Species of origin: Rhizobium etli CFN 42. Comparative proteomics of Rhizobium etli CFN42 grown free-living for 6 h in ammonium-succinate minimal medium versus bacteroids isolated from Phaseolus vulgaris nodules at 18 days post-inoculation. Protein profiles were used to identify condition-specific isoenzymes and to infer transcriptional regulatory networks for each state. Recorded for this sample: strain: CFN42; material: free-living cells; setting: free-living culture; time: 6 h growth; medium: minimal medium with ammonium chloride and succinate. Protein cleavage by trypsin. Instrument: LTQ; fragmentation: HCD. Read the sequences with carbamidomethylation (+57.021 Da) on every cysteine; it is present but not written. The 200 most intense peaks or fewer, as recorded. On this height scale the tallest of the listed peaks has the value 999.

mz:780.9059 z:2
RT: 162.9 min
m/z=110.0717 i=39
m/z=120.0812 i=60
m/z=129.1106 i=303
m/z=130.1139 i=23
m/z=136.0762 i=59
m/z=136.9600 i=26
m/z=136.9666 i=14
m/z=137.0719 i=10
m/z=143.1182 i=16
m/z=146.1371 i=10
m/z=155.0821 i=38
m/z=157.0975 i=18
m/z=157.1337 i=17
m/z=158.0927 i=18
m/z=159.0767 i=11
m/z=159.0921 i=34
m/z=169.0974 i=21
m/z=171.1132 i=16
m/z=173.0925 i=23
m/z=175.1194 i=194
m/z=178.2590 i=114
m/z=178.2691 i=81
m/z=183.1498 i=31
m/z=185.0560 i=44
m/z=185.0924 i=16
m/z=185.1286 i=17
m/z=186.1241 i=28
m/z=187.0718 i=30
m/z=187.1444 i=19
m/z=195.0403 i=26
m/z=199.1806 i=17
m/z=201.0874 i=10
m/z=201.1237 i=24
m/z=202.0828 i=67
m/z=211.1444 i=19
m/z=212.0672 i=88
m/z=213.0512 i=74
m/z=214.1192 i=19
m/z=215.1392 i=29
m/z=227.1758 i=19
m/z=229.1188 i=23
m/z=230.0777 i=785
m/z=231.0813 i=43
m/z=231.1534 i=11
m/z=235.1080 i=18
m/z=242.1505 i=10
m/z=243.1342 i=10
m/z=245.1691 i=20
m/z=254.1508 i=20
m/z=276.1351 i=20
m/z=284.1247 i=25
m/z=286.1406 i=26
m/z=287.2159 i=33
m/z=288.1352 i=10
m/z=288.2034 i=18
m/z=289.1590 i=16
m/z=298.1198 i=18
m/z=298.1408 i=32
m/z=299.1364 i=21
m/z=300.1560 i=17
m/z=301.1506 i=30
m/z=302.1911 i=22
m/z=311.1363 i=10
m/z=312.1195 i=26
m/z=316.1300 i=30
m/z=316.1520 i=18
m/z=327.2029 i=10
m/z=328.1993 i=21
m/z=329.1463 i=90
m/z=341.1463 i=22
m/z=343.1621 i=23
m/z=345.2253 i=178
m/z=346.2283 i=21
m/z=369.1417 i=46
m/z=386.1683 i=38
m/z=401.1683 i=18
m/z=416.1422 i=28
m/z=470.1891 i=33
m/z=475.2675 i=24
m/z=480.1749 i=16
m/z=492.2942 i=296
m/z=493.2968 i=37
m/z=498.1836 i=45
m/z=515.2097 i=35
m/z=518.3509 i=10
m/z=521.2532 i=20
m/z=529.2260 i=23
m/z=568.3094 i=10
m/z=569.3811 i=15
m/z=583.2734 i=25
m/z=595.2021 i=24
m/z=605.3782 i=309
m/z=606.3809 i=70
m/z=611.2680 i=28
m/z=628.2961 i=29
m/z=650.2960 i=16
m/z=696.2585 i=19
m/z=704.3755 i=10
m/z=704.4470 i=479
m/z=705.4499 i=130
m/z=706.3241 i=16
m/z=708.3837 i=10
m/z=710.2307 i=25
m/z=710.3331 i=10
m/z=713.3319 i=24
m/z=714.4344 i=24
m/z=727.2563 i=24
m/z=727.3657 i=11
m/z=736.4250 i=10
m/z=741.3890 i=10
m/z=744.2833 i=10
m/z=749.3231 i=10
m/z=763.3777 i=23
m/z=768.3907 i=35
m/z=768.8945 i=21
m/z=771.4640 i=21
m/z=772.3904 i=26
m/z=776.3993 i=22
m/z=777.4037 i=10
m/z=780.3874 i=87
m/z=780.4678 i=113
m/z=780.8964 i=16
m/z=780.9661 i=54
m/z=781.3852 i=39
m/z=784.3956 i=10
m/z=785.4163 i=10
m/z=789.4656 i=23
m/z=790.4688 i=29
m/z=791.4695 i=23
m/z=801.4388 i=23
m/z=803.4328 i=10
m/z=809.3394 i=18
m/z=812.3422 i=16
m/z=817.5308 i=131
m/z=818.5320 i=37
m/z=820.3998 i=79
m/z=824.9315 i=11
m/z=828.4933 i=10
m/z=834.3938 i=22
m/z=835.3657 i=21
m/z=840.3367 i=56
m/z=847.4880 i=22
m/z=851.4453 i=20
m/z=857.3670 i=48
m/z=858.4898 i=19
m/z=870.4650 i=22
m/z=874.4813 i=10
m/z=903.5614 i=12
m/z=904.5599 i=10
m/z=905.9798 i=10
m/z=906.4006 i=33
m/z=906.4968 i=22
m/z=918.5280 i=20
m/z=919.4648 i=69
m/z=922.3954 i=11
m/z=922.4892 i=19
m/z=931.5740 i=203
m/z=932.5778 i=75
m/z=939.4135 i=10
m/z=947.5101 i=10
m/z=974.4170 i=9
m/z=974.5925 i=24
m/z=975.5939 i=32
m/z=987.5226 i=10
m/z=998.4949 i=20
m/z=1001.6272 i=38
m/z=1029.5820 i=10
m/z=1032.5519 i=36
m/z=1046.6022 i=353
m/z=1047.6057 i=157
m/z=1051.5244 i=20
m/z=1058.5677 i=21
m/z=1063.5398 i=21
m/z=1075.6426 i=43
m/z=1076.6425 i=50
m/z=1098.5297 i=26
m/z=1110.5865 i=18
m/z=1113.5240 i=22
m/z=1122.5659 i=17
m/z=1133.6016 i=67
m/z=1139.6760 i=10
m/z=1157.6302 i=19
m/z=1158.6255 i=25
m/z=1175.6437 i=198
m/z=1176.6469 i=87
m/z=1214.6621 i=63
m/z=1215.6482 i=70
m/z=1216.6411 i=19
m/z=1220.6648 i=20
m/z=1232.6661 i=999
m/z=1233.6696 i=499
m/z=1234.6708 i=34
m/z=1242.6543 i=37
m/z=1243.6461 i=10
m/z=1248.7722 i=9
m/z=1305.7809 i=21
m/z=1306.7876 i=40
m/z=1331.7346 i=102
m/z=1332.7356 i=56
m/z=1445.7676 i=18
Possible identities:
#1 DNVGEDNIVIFGLR (0.99)
Formula: C68H109N19O23
Calculated monoisotopic mass: 1559.7944 Da
Precursor error: +1.8 ppm
Cleavages seen: 13 of 13
Protein match: Alpha-1,4 glucan phosphorylase (glgP, Q2K488)
Position in protein: 693-706
Taxon: Rhizobium etli
Neutral mass: 1559.797 Da
Residues whose order the peaks leave open: none
Marked peaks: 120.0812 -> imm(F) | 143.1182 -> internal GL-CO | 157.0975 -> internal VG | 158.0927 -> y1-NH3 | 159.0767 -> internal GE-CO | 171.1132 -> internal GL | 175.1194 -> y1 | 186.1241 -> internal NV-CO | 187.0718 -> internal GE | 202.0828 -> a2 | 212.0672 -> b2-H2O | 213.0512 -> b2-NH3 | 214.1192 -> internal NV | 230.0777 -> b2 | 231.0813 -> b2 isotope | 286.1406 -> internal VGE | 288.2034 -> y2 | 301.1506 -> a3 | 311.1363 -> b3-H2O | 312.1195 -> b3-NH3 | 327.2029 -> internal NIV | 328.1993 -> y3-NH3 | 329.1463 -> b3 | 343.1621 -> internal DNI | 345.2253 -> y3 | 346.2283 -> y3 isotope | 369.1417 -> b4-NH3 | 386.1683 -> b4 | 401.1683 -> internal VGED | 416.1422 -> internal GEDN | 475.2675 -> y4-NH3 | 492.2942 -> y4 | 493.2968 -> y4 isotope | 498.1836 -> b5-NH3 | 515.2097 -> b5 | 605.3782 -> y5 | 606.3809 -> y5 isotope | 704.4470 -> y6 | 705.4499 -> y6 isotope | 727.2563 -> b7-NH3 | 744.2833 -> b7 | 772.3904 -> parent-NH3++ | 817.5308 -> y7 | 818.5320 -> y7 isotope | 840.3367 -> b8-NH3 | 857.3670 -> b8 | 931.5740 -> y8 | 932.5778 -> y8 isotope | 939.4135 -> b9-NH3 | 1029.5820 -> y9-NH3 | 1046.6022 -> y9 | 1047.6057 -> y9 isotope | 1157.6302 -> y10-H2O | 1158.6255 -> y10-NH3 | 1175.6437 -> y10 | 1176.6469 -> y10 isotope | 1214.6621 -> y11-H2O | 1215.6482 -> y11-NH3 | 1216.6411 -> y11-NH3 isotope | 1232.6661 -> y11 | 1233.6696 -> y11 isotope | 1234.6708 -> y11 2nd isotope | 1331.7346 -> y12 | 1332.7356 -> y12 isotope | 1445.7676 -> y13